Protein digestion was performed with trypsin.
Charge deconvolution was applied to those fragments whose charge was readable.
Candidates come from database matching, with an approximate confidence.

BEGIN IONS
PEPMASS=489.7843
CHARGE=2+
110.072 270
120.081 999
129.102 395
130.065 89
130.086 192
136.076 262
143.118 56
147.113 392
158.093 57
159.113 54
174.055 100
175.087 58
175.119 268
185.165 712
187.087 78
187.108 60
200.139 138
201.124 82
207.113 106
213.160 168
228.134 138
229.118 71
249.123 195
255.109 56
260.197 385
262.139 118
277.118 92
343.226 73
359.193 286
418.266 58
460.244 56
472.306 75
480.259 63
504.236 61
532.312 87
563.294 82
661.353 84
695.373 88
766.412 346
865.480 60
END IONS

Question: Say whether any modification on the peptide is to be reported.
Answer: No.

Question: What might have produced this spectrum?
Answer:
* LVAYNGTLK, near certain

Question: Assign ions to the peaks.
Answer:
| m/z | ion |
|---|---|
| 147.113 | y1 |
| 260.197 | y2 |
| 418.266 | y4 |
| 532.312 | y5 |
| 695.373 | y6 |
| 766.412 | y7 |
| 865.480 | y8 |
| 213.160 | b2 |
| 129.102 | y1-H2O |
| 130.086 | y1-NH3 |
| 201.124 | y4-NH3^2 |
| 185.165 | a2 |
| 136.076 | Imm-Y |

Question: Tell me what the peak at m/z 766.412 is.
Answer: The annotation at m/z 766.412 is y7, which stands for the last 7 residues (AYNGTLK), charge 1+.